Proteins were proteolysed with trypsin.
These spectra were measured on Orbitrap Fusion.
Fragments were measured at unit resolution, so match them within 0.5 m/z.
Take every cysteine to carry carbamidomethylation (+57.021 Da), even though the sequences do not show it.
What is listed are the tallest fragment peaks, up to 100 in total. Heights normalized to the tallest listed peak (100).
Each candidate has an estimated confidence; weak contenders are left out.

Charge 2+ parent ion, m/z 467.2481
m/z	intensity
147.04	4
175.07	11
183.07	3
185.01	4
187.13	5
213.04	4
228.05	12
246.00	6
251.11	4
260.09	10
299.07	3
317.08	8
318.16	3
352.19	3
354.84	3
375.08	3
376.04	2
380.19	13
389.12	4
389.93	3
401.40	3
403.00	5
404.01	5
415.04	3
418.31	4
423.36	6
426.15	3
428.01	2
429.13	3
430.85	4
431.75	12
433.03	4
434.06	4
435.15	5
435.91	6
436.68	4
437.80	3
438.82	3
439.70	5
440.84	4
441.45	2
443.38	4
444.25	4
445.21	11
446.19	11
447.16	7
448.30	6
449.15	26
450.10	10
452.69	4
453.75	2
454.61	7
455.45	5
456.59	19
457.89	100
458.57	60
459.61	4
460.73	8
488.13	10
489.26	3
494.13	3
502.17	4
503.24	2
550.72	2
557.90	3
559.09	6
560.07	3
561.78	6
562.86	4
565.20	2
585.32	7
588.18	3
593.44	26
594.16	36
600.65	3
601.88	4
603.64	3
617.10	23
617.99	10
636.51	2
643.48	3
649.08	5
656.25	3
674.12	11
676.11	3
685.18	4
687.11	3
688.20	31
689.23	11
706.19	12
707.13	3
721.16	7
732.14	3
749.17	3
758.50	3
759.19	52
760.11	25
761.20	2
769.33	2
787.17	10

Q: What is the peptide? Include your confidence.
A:
1) SSAAELDIK (prob. 99%)

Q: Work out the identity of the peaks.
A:
b2 175.07
b3-H2O 228.05
b3 246.00
y2 260.09
b4 317.08
y3 375.08
y7^2+ 380.19
b5-H2O 428.01
b5 446.19
p-H2O^2+ 457.89
y4 488.13
y4 iso1 489.26
b6 559.09
y5 617.10
y5 iso1 617.99
b7 674.12
y6 688.20
y6 iso1 689.23
y7 759.19
y7 iso1 760.11
b8 787.17